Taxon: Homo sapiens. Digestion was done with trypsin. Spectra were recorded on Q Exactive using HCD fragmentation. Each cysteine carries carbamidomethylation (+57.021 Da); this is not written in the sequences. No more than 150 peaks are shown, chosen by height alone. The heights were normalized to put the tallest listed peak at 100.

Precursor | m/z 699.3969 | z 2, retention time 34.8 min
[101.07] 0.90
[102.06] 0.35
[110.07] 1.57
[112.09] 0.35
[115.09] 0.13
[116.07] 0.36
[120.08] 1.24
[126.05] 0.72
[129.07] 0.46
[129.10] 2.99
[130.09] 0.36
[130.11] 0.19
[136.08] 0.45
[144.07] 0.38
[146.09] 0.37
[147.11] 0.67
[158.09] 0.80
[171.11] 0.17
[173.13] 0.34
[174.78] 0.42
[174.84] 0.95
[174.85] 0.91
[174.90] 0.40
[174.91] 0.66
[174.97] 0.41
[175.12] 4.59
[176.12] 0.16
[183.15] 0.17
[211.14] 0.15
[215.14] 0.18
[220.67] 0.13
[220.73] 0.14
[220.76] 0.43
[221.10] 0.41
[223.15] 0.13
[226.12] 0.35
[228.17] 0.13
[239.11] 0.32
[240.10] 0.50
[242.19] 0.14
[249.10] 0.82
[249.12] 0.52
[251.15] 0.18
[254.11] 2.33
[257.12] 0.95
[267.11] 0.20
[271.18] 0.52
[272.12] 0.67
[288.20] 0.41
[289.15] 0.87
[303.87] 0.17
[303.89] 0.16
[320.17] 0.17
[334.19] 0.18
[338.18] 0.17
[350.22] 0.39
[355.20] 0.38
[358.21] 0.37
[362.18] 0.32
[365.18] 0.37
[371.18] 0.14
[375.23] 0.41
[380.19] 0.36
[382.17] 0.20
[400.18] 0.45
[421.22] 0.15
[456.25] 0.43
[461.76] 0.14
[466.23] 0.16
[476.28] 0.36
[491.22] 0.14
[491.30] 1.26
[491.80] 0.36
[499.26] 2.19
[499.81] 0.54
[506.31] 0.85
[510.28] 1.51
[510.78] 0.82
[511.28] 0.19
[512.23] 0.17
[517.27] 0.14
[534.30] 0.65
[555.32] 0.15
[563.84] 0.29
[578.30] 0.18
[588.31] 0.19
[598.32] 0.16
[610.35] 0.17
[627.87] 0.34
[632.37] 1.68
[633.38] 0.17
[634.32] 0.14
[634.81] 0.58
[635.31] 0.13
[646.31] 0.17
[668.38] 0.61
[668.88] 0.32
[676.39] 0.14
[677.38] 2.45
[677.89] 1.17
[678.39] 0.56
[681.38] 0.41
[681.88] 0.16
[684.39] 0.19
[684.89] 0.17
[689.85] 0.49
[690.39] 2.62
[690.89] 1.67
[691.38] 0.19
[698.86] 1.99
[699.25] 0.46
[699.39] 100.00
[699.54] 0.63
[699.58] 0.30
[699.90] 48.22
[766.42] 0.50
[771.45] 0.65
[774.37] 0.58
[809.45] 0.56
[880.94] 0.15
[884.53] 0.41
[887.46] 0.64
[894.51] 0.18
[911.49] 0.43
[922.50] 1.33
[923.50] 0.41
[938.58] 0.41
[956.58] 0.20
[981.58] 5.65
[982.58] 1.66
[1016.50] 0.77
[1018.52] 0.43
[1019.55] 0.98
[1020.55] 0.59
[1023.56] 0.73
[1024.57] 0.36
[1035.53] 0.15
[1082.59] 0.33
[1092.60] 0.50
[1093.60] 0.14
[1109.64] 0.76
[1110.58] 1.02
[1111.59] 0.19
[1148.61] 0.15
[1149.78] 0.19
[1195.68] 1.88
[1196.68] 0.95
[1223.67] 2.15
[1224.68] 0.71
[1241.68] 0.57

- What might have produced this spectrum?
  [+42.0106]-TQQPLRGVTSLR
Posterior probability: 99%

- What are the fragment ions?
  101.07 = imm Q | 112.09 = imm R-NH3 | 116.07 = a(1) | 144.07 = b(1) | 158.09 = y(1)-NH3 | 175.12 = y(1) | 176.12 = y(1)+i | 183.15 = internal-PL-CO | 211.14 = internal-PL | 226.12 = internal-QP | 254.11 = b(2)-H2O | 257.12 = internal-QQ | 271.18 = y(2)-NH3 | 272.12 = b(2) | 288.20 = y(2) | 358.21 = y(3)-NH3 | 375.23 = y(3) | 382.17 = b(3)-H2O | 400.18 = b(3) | 461.76 = b(8)(2+) | 476.28 = y(4) | 491.30 = y(9)-NH3(2+) | 491.80 = y(9)-NH3(2+)+i | 499.81 = y(9)(2+) | 555.32 = y(10)-NH3(2+) | 563.84 = y(10)(2+) | 627.87 = y(11)(2+) | 632.37 = y(6) | 633.38 = y(6)+i | 690.39 = parent-H2O(2+) | 690.89 = parent-H2O(2+)+i | 699.39 = parent(2+) | 699.90 = parent(2+)+i | 766.42 = b(6) | 771.45 = y(7)-NH3 | 884.53 = y(8)-NH3 | 894.51 = a(8) | 922.50 = b(8) | 923.50 = b(8)+i | 981.58 = y(9)-NH3 | 982.58 = y(9)-NH3+i | 1023.56 = b(9) | 1024.57 = b(9)+i | 1082.59 = a(10) | 1109.64 = y(10)-NH3 | 1110.58 = b(10) | 1111.59 = b(10)+i | 1195.68 = a(11) | 1196.68 = a(11)+i | 1223.67 = b(11) | 1224.68 = b(11)+i

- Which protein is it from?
  WD repeat domain phosphoinositide-interacting protein 4 (WDR45, Q9Y484), residues 2 to 13.